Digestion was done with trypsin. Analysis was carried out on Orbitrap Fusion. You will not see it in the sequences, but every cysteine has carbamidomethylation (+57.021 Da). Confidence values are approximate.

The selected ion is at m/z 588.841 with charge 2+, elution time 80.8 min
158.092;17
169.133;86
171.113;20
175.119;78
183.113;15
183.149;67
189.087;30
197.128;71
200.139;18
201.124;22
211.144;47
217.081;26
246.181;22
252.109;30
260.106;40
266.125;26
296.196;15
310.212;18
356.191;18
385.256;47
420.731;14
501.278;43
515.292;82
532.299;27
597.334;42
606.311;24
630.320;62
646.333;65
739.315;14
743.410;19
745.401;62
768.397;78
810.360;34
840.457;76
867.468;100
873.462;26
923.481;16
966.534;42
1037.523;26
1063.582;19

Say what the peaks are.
{"158.092": "y1-NH3", "175.119": "y1", "183.149": "a2", "211.144": "b2", "296.196": "PVV internal", "310.212": "b3", "356.191": "y6++", "385.256": "y3", "532.299": "y10++", "597.334": "y5", "768.397": "y7", "867.468": "y8", "966.534": "y9", "1063.582": "y10"}

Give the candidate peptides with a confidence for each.
IPVVGNPDLPR
Match probability: 99%
Runners-up: -
Apparently also in the isolation window: GLMQVMPATAR (2+, m/z 587.80): b2 171.113, y5 515.292, y6 646.333, y7 745.401, y8 873.462